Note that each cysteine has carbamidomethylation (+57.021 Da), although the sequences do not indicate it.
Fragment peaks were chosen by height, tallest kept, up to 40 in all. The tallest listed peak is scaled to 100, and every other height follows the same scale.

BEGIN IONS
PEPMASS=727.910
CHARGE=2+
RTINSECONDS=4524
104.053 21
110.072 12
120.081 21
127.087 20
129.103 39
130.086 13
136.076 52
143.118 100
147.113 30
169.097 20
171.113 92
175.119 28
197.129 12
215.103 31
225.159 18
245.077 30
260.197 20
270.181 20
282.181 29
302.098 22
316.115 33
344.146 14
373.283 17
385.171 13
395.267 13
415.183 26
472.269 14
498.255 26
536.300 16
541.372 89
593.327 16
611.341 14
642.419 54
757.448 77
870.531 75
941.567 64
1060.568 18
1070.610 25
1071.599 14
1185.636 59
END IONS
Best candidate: GLVDEAIDTPALIK
Match confidence: 99%
Could also be: nothing close
Modifications: none
Chemical formula: C65H111N15O22
Calculated monoisotopic mass: 1453.8028 Da
Explained intensity: 77%
Cleavages seen: 11 of 13
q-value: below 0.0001
Protein's organism: Dreissena polymorpha
Residues whose order the peaks leave open: G1-L2, P10-A11
Interpreted peaks:
y1-H2O: 129.103
y1-NH3: 130.086
a2: 143.118
y1: 147.113
internal PA: 169.097
b2: 171.113
internal VD: 215.103
internal DE: 245.077
y2: 260.197
b3: 270.181
internal PAL: 282.181
internal DEA: 316.115
internal VDE: 344.146
y3: 373.283
internal DTPA: 385.171
internal PALI: 395.267
internal VDEA: 415.183
y5: 541.372
y11^2+: 593.327
y6: 642.419
y7: 757.448
y8: 870.531
y9: 941.567
y10: 1070.610
y11: 1185.636

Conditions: Sample species: Dreissena polymorpha. Enzyme: trypsin. For these measurements the instrument was Q Exactive.